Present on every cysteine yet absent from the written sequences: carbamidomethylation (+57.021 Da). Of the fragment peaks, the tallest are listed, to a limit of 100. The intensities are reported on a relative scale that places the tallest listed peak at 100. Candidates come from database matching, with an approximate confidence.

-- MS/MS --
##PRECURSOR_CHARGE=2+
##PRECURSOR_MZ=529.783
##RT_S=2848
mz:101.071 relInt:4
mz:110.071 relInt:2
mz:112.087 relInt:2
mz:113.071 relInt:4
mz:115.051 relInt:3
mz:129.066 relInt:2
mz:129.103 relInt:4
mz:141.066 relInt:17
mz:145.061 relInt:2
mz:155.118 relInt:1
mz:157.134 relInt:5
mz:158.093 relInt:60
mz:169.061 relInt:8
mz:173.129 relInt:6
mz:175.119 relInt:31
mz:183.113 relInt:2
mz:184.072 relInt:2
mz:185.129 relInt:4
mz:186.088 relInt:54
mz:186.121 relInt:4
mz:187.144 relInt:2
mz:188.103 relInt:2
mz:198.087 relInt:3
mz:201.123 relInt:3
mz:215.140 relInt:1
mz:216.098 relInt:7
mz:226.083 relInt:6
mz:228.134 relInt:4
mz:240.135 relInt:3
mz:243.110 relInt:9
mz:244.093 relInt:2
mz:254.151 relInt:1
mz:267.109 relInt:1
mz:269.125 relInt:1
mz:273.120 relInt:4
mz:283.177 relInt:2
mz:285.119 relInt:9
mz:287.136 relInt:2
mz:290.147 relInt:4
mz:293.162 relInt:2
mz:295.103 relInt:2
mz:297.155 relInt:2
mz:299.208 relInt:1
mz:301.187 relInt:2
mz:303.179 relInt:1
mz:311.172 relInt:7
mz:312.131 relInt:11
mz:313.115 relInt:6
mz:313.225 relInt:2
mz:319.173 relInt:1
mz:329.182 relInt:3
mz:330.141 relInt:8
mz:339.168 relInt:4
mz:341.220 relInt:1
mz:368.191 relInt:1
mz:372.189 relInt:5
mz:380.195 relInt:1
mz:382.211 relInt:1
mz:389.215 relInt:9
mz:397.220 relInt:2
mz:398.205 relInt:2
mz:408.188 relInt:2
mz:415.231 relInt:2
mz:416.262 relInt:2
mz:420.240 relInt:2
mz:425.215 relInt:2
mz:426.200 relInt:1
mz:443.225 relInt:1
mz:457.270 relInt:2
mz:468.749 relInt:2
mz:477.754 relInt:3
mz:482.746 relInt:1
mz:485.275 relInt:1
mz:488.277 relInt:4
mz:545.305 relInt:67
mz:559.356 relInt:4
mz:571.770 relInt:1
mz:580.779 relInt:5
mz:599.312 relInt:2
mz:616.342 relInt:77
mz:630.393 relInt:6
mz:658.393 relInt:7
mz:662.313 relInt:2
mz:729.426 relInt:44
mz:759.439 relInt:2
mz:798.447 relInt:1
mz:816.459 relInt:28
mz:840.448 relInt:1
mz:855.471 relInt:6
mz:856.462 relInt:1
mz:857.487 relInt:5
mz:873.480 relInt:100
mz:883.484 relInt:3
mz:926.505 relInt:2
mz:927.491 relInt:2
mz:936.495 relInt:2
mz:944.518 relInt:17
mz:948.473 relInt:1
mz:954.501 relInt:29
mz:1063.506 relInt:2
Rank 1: NAGSLAGVVDR - 99%
PTMs: none; Molecular formula: C43H75N15O16; Calculated monoisotopic mass: 1057.5516 Da; Share of listed intensity explained: 77%; Cleavages seen: 9 of 10; Observed mass: 1057.551 Da
Marked peaks: 873.480 y9, 616.342 y6, 545.305 y5, 158.093 a2, 186.088 b2, 729.426 y7, 175.119 y1, 816.459 y8, 944.518 y10, 312.131 b4-18, 389.215 y3, 243.110 b3, 330.141 b4, 169.061 b2-17, 216.098 internal AGS, 226.083 b3-17, 313.115 b4-17, 173.129 internal SL-28, 855.471 y9-18, 372.189 y3-17, 157.134 internal LA-28, 101.071 internal AG-28, 185.129 internal LA, 290.147 y2, 228.134 internal AGV, 273.120 y2-17, 201.123 internal SL, 329.182 internal AGSL, 198.087 internal AGS-18, 599.312 y6-17, 927.491 y10-17, 425.215 b5-18, 926.505 y10-18, 415.231 a5, 145.061 internal GS, 183.113 internal SL-18, 129.066 internal AG, 112.087 imm R-17, 798.447 y8-18, 341.220 internal LAGV, 443.225 b5, 426.200 b5-17

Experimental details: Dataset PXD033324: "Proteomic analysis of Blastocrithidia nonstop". Recorded for this sample: organism: Blastocrithidia nonstop; strain: p57; material: cells; extract: tryptic peptides (FASP). Enzyme: trypsin. For these measurements the instrument was LTQ Orbitrap Elite and fragmentation was done by HCD.